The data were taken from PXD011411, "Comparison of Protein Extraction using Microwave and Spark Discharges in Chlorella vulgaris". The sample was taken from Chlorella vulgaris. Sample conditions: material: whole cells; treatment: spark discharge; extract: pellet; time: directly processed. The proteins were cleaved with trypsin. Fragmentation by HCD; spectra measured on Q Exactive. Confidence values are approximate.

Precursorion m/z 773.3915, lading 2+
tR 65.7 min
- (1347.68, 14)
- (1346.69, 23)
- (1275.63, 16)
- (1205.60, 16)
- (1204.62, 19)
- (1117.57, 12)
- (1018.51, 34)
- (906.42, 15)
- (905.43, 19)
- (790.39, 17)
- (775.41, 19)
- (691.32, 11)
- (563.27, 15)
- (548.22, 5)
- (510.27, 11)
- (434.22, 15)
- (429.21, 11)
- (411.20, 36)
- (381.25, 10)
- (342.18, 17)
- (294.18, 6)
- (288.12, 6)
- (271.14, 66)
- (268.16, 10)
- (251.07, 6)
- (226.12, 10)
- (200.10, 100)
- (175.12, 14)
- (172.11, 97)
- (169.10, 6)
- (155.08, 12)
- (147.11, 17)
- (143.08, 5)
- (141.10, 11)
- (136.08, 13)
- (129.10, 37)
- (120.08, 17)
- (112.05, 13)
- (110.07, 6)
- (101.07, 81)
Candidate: (+57.02)-AAAASVLDVQEATDK
P(correct): 70%
Competing matches: another sequence or form [30%]
Observed mass: 1544.768 Da
Peak annotations: 101.07 -> a1, 129.10 -> y1-H2O, 143.08 -> int(AA), 147.11 -> y1, 172.11 -> a2, 200.10 -> b2, 271.14 -> b3, 288.12 -> int(ATD), 342.18 -> b4, 411.20 -> b5-H2O, 429.21 -> b5, 434.22 -> y4, 510.27 -> b6-H2O, 563.27 -> y5, 691.32 -> y6, 790.39 -> y7, 905.43 -> y8, 1018.51 -> y9, 1117.57 -> y10, 1204.62 -> y11, 1275.63 -> y12, 1346.69 -> y13